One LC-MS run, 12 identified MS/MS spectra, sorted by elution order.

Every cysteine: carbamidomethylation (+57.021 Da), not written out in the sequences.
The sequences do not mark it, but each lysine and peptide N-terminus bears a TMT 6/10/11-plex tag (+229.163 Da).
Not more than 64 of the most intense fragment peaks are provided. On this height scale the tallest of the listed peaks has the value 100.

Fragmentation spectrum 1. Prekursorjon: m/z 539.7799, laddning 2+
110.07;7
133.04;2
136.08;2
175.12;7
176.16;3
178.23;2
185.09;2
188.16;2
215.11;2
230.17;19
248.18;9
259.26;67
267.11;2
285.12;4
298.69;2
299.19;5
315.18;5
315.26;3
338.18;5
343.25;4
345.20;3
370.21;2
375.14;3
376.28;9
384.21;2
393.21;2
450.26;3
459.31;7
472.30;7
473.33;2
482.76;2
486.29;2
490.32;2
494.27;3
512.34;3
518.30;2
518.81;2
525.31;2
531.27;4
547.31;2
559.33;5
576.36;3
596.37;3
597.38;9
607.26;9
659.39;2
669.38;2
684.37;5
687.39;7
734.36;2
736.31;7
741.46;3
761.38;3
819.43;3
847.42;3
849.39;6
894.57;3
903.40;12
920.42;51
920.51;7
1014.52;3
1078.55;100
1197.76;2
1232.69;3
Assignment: IESQCGR, probability 90%
Bonds covered: 6 of 6; Neutral mass: 1077.545 Da; Residues whose order the peaks leave open: none
Interpreted peaks: immonium C(cam) (133.04) | y1 (175.12) | y2-NH3 (215.11) | tag ion (230.17) | a1 (315.26) | b1 (343.25) | y3-NH3 (375.14) | b2 (472.30) | prec-NH3++ (531.27) | b3 (559.33) | y5 (607.26) | a4 (659.39) | b4-H2O (669.38) | b4 (687.39) | y6 (736.31) | a5 (819.43) | b5 (847.42) | prec (1078.55)

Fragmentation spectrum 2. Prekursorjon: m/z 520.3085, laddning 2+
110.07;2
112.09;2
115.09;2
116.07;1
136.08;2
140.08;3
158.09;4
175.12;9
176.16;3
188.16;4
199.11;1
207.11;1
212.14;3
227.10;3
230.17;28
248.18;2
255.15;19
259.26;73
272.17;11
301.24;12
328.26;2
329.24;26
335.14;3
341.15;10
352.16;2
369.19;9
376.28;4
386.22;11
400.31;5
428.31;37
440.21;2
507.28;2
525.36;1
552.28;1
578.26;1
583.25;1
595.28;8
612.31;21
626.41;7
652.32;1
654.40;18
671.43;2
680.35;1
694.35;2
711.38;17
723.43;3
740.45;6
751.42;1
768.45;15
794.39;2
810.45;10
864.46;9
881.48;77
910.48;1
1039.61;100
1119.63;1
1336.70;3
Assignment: VVPENPR, probability 99%
Bonds covered: 6 of 6; Neutral mass: 1038.602 Da; Residues whose order the peaks leave open: none
Interpreted peaks: immonium R-NH3 (112.09) | y1-NH3 (158.09) | y1 (175.12) | tag ion (230.17) | y2-NH3 (255.15) | y2 (272.17) | a1 (301.24) | b1 (329.24) | int. PEN (341.15) | y3-NH3 (369.19) | y3 (386.22) | a2 (400.31) | b2 (428.31) | int. VPEN (440.21) | b3 (525.36) | y5-NH3 (595.28) | y5 (612.31) | a4 (626.41) | b4 (654.40) | y6-NH3 (694.35) | y6 (711.38) | a5 (740.45) | b5-NH3 (751.42) | b5 (768.45) | prec (1039.61)

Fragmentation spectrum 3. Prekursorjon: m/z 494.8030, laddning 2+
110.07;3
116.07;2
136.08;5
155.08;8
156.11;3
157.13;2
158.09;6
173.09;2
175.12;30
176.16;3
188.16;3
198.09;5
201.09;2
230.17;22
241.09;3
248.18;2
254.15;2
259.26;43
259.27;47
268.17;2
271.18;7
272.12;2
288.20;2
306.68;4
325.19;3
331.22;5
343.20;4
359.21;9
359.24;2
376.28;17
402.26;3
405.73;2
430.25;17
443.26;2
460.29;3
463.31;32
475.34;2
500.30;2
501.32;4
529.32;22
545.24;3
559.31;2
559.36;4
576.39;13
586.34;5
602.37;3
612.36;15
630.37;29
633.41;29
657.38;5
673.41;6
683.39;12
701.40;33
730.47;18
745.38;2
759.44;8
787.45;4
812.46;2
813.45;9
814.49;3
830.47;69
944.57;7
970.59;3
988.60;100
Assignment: EAVTAIR, probability 99%
Bonds covered: 6 of 6; Neutral mass: 987.591 Da; Residues whose order the peaks leave open: none
Interpreted peaks: y1-NH3 (158.09) | y1 (175.12) | tag ion (230.17) | y2-NH3 (271.18) | y2 (288.20) | a1 (331.22) | int. AVTA (343.20) | b1 (359.21) | y3 (359.24) | a2 (402.26) | b2 (430.25) | y4-NH3 (443.26) | y4 (460.29) | a3 (501.32) | b3 (529.32) | y5 (559.36) | a4 (602.37) | b4-H2O (612.36) | b4 (630.37) | a5 (673.41) | b5-H2O (683.39) | b5 (701.40) | b6 (814.49) | prec (988.60)

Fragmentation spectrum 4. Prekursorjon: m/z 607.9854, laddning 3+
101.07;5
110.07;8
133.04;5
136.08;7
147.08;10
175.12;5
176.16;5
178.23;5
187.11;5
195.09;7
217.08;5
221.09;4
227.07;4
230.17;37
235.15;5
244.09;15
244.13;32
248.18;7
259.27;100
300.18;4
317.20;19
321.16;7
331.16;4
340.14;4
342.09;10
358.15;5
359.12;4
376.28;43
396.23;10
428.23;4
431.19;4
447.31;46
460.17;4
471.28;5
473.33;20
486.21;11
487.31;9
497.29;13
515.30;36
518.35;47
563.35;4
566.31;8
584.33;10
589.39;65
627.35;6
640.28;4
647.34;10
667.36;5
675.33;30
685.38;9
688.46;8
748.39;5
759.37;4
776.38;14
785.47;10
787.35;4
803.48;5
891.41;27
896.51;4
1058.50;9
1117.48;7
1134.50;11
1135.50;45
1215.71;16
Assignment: SPTCTDQDVAAAK, probability 99%
Bonds covered: 11 of 12; Neutral mass: 1820.934 Da; Residues whose order the peaks leave open: P2-T3
Interpreted peaks: immonium Q (101.07) | immonium C(cam) (133.04) | int. TD (217.08) | tag ion (230.17) | int. DQ (244.09) | b1 (317.20) | int. DQD (359.12) | y1 (376.28) | y2 (447.31) | int. TDQD (460.17) | a3 (487.31) | b3-H2O (497.29) | b3 (515.30) | y3 (518.35) | y4 (589.39) | a4 (647.34) | b4 (675.33) | y5 (688.46) | a5 (748.39) | b5 (776.38) | y6-H2O (785.47) | y6 (803.48) | b6 (891.41) | b8 (1134.50)

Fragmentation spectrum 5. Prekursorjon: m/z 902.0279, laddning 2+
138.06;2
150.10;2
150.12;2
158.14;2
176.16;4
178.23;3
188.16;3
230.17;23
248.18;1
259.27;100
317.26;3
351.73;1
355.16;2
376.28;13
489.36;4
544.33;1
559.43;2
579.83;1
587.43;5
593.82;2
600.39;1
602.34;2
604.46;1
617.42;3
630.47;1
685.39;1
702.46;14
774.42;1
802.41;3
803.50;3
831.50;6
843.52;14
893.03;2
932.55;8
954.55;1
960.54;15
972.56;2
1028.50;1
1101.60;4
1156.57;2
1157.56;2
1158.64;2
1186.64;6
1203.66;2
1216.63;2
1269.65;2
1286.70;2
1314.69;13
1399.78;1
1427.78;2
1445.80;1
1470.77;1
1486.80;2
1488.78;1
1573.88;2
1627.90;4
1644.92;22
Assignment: KDEEPEQIK, probability 99%
Bonds covered: 7 of 8; Neutral mass: 1802.041 Da; Residues whose order the peaks leave open: P5-E6
Interpreted peaks: tag ion (230.17) | int. PEQ (355.16) | y1 (376.28) | y2 (489.36) | a1 (559.43) | b1 (587.43) | b6++ (593.82) | y3-NH3 (600.39) | y3 (617.42) | b2 (702.46) | a3 (803.50) | b3 (831.50) | y5 (843.52) | prec-H2O++ (893.03) | a4 (932.55) | y6-H2O (954.55) | b4 (960.54) | y6 (972.56) | y7 (1101.60) | a6 (1158.64) | b6 (1186.64) | y8 (1216.63) | a7 (1286.70) | b7 (1314.69) | a8 (1399.78) | b8 (1427.78)

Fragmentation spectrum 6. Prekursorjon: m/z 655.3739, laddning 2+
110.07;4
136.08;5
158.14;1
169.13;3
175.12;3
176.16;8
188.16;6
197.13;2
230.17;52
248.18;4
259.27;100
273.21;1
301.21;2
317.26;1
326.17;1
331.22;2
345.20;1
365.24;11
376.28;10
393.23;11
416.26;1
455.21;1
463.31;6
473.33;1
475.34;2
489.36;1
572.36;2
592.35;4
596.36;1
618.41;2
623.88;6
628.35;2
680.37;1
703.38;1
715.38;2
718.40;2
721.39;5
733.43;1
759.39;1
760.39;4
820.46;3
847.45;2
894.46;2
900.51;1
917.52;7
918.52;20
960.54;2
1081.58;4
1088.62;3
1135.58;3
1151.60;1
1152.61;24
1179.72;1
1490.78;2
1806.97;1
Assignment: YPVEESK, probability 99%
Bonds covered: 6 of 6; Neutral mass: 1308.733 Da; Residues whose order the peaks leave open: none
Interpreted peaks: immonium Y (136.08) | tag ion (230.17) | a1 (365.24) | y1 (376.28) | b1 (393.23) | y2 (463.31) | y3 (592.35) | y4-H2O (703.38) | b4 (718.40) | y4 (721.39) | y5 (820.46) | b5 (847.45) | y6 (917.52)

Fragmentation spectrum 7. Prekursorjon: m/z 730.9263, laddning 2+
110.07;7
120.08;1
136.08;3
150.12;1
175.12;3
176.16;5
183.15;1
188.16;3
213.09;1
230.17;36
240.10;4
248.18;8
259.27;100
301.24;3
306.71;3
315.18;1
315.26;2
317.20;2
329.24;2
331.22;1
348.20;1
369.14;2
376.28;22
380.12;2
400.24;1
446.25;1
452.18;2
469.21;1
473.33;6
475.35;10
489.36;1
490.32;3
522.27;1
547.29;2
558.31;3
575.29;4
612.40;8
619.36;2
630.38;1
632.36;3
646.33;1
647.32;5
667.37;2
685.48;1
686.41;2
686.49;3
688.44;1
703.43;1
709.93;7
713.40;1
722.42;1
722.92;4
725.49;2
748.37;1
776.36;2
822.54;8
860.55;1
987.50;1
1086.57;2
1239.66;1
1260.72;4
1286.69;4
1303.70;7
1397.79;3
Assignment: TSNDEPLVK, probability 90%
Bonds covered: 5 of 8; Neutral mass: 1459.838 Da; Residues whose order the peaks leave open: S2-D4, P6-L7
Interpreted peaks: tag ion (230.17) | b1 (331.22) | y1 (376.28) | b2-H2O (400.24) | y2 (475.35) | b4 (647.32) | y4 (685.48) | a5 (748.37) | b5 (776.36)

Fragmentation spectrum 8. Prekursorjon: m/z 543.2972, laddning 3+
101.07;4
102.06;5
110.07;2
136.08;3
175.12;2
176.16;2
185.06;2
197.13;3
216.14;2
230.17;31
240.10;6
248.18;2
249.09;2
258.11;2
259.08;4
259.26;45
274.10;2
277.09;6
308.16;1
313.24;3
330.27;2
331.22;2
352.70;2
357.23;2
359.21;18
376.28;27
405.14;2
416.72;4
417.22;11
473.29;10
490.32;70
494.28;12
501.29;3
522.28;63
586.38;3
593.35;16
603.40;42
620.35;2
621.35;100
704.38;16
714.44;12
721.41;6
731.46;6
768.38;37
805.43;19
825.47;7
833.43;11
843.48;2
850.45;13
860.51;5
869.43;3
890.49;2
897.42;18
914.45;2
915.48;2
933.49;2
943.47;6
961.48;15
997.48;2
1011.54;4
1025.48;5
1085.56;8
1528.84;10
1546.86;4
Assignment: EYVM[Oxidation]EQLNK, probability 99%
Bonds covered: 8 of 8; Neutral mass: 1626.870 Da; Residues whose order the peaks leave open: none
Interpreted peaks: immonium Q (101.07) | immonium E (102.06) | immonium Y (136.08) | tag ion (230.17) | int. EQ-H2O (240.10) | int. M[Oxidation]E-CO (249.09) | int. EQ (258.11) | int. M[Oxidation]E-H2O (259.08) | int. M[Oxidation]E (277.09) | a1 (331.22) | b1 (359.21) | y1 (376.28) | int. M[Oxidation]EQ (405.14) | y2-NH3 (473.29) | y2 (490.32) | a2 (494.28) | b2 (522.28) | y3-NH3 (586.38) | a3 (593.35) | y3 (603.40) | b3 (621.35) | b4-CH4SO (704.38) | y4-NH3 (714.44) | y4 (731.46) | b4 (768.38) | b5-CH4SO (833.43) | y5-NH3 (843.48) | y5 (860.51) | a5 (869.43) | b5 (897.42) | b6-CH4SO (961.48) | a6 (997.48) | b6 (1025.48)

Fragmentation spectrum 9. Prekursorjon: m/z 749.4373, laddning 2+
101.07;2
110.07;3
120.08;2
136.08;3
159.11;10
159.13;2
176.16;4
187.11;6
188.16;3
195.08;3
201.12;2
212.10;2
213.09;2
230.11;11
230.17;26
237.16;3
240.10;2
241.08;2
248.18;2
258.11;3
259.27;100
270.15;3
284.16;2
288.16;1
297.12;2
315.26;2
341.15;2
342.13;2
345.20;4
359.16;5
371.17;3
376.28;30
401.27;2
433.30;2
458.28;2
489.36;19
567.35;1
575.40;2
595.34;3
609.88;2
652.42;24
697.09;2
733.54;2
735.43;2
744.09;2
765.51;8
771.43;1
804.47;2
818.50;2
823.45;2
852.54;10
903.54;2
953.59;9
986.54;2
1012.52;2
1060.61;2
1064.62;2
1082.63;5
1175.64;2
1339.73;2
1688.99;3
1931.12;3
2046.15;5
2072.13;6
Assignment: DLHVEIEGK, probability 90%
Bonds covered: 7 of 8; Neutral mass: 1496.860 Da; Residues whose order the peaks leave open: I6-E7
Interpreted peaks: immonium H (110.07) | tag ion (230.17) | b1 (345.20) | y1 (376.28) | y2 (433.30) | b2 (458.28) | a3 (567.35) | b3 (595.34) | y5 (804.47) | b5 (823.45) | y6 (903.54)

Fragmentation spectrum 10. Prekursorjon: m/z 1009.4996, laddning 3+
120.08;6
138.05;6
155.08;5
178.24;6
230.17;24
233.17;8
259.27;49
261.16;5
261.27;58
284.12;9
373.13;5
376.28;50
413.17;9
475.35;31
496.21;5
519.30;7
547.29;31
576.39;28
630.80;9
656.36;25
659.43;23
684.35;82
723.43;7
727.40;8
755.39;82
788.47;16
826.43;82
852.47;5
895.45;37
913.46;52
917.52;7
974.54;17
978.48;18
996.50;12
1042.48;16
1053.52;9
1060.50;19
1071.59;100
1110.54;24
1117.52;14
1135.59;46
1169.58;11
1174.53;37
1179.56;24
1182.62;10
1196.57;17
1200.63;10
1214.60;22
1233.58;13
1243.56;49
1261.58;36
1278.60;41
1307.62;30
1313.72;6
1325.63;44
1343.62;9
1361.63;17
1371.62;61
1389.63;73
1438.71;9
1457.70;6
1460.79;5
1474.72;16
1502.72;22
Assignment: TSEHAASM[Oxidation]GGSQIFLEPGEEM[Oxidation]TVK, probability 99%
Bonds covered: 17 of 23; Neutral mass: 3025.477 Da; Residues whose order the peaks leave open: T1-E3, F14-E16, P17-E19
Interpreted peaks: immonium F (120.08) | int. PG (155.08) | tag ion (230.17) | int. IF-CO (233.17) | int. IF (261.16) | int. EPG (284.12) | y1 (376.28) | int. EPGE (413.17) | y2 (475.35) | a3 (519.30) | b3 (547.29) | y3 (576.39) | a4 (656.36) | y4-CH4SO (659.43) | b4 (684.35) | y4 (723.43) | a5 (727.40) | b5 (755.39) | y5-CH4SO (788.47) | b6 (826.43) | y5 (852.47) | b7-H2O (895.45) | b7 (913.46) | y6-CH4SO (917.52) | y7-CH4SO (974.54) | b8-CH4SO (996.50) | b8-H2O (1042.48) | b9-CH4SO (1053.52) | b8 (1060.50) | y8-CH4SO (1071.59) | b10-CH4SO (1110.54) | b9 (1117.52) | y8 (1135.59) | b10 (1174.53) | y9-CH4SO (1200.63) | a11 (1233.58) | b11-H2O (1243.56) | b11 (1261.58) | y10-CH4SO (1313.72) | b12-CH4SO (1325.63) | a12 (1361.63) | b12-H2O (1371.62) | b12 (1389.63) | b13-CH4SO (1438.71) | y11-CH4SO (1460.79) | a13 (1474.72) | b13 (1502.72)

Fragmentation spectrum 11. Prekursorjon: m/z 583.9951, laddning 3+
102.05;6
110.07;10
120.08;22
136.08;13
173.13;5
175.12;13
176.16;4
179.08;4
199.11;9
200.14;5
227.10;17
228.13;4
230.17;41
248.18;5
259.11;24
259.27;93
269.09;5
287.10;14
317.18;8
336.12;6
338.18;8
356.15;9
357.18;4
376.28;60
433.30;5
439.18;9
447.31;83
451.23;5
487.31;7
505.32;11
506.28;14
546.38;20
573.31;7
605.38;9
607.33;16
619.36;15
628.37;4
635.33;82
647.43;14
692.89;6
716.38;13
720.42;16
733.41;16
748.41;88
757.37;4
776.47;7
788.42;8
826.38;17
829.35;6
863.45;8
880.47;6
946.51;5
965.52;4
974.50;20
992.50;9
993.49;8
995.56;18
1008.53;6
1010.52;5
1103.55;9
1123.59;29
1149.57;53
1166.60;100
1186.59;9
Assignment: FEELPEETVAK, probability 99%
Bonds covered: 8 of 10; Neutral mass: 1748.963 Da; Residues whose order the peaks leave open: F1-E2, P5-E6
Interpreted peaks: immonium E (102.05) | immonium F (120.08) | tag ion (230.17) | int. PEE (356.15) | y1 (376.28) | y2 (447.31) | b2 (506.28) | y3 (546.38) | a3 (607.33) | b3 (635.33) | y4 (647.43) | a4 (720.42) | b4 (748.41) | y5 (776.47) | a6 (946.51) | b6 (974.50) | b7 (1103.55) | b8-H2O (1186.59)

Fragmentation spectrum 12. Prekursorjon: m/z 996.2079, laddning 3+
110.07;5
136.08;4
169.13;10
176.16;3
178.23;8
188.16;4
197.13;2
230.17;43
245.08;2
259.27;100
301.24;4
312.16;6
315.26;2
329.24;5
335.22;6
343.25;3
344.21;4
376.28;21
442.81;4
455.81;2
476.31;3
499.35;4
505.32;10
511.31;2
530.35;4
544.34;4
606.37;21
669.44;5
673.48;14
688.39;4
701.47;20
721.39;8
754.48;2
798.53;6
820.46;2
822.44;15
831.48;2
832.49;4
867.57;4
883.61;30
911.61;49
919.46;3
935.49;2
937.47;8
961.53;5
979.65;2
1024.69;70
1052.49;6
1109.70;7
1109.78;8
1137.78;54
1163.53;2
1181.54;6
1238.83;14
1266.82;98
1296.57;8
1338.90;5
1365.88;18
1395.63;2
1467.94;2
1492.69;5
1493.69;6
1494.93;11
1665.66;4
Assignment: NKPILLEVEPVDEDDTDTEK, probability 99%
Bonds covered: 19 of 19; Neutral mass: 2985.602 Da; Residues whose order the peaks leave open: none
Interpreted peaks: int. PV-CO (169.13) | int. PV (197.13) | tag ion (230.17) | int. DE (245.08) | int. PVD (312.16) | b1 (344.21) | y1 (376.28) | y2 (505.32) | y3 (606.37) | a2 (673.48) | b2 (701.47) | y4 (721.39) | b3 (798.53) | y5 (822.44) | a4 (883.61) | b4 (911.61) | y6-H2O (919.46) | y6 (937.47) | b5 (1024.69) | y7 (1052.49) | a6 (1109.78) | b6 (1137.78) | y8-H2O (1163.53) | y8 (1181.54) | a7 (1238.83) | b7 (1266.82) | y9 (1296.57) | b8 (1365.88) | y10 (1395.63) | y11 (1492.69) | y11 isotope (1493.69) | b9 (1494.93)

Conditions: The sample is from Bacillus subtilis PY79. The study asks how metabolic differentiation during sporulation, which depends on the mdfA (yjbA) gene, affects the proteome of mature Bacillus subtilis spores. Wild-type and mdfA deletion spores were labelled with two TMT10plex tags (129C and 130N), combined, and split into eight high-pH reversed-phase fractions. Sample conditions: strain: PY79; material: mature spores; extract: high pH reversed-phase peptide fraction; fraction: 2. Enzymatic digestion was performed using trypsin. Which instrument? Orbitrap Fusion.